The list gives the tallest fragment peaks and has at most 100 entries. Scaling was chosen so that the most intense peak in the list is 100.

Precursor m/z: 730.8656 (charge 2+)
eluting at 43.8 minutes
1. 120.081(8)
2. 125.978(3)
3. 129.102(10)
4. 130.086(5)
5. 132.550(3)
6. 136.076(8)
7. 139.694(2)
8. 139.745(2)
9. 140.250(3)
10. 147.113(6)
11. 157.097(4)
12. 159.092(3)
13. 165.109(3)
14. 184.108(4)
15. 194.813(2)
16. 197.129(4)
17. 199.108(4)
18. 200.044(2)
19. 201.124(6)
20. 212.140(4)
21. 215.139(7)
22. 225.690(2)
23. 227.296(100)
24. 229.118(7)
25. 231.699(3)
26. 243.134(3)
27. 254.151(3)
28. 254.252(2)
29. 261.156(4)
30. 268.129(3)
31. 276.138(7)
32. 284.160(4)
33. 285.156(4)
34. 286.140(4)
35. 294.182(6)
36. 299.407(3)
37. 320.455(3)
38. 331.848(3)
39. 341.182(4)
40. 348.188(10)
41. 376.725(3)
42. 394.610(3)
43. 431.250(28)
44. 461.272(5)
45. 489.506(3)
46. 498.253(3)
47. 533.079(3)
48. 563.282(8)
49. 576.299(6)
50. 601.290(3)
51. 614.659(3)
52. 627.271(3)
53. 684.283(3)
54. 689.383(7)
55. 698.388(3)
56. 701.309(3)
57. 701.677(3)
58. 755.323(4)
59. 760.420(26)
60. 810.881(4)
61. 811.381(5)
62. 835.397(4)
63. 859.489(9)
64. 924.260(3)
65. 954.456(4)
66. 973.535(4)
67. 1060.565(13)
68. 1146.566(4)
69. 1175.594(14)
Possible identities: {"GDIDSNVAIDLSNK": "99%"}
Modifications: none
Precursor error: +0.8 ppm
Share of listed intensity explained: 31%
Cleavages seen: 11 of 13
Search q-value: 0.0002
Protein: Platelet-activating factor acetylhydrolase (PLA2G7, Q13093)
Measured neutral mass: 1459.717 Da
Peak annotations: y1 147.113; y2 261.156; y3 348.188; y4 461.272; y5 576.299; y6 689.383; y7 760.420; y8 859.489; y9 973.535; y10 1060.565; y11 1175.594; b3 286.140; b7 701.309; y1-H2O 129.102; y1-NH3 130.086; b3-H2O 268.129; b7-NH3 684.283; b8-NH3 755.323; NVA internal 285.156

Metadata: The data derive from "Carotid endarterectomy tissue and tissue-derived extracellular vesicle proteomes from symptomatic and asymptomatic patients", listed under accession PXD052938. Taxonomy: Homo sapiens. Proteins were cut into peptides with trypsin. Fragmentation by HCD; spectra measured on Orbitrap Exploris 480.